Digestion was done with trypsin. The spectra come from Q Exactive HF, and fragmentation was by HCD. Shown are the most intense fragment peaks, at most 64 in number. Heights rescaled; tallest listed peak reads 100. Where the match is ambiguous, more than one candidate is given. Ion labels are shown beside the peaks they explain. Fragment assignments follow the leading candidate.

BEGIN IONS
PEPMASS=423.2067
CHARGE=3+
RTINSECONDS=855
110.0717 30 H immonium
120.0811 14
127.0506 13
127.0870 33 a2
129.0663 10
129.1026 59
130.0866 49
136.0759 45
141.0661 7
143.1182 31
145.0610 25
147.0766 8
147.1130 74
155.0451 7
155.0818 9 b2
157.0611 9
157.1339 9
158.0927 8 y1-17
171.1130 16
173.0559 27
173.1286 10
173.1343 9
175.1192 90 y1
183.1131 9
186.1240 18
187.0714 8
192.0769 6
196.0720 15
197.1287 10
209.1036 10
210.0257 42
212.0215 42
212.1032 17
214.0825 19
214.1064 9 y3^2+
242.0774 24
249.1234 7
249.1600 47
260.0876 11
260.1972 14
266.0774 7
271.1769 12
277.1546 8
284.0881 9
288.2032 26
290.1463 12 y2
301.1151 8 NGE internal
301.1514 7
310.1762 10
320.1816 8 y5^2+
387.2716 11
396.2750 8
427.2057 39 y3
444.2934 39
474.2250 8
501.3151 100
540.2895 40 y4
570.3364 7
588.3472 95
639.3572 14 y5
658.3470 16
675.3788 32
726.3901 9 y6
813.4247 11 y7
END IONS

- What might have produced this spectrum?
  GPNGESSVIHDR
Confidence in the match: confident

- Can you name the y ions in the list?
  y1, y2, y3, y4, y5, y6 and y7.

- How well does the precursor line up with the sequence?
  The mass error is +2.4 ppm, as the calculated m/z is 423.2057.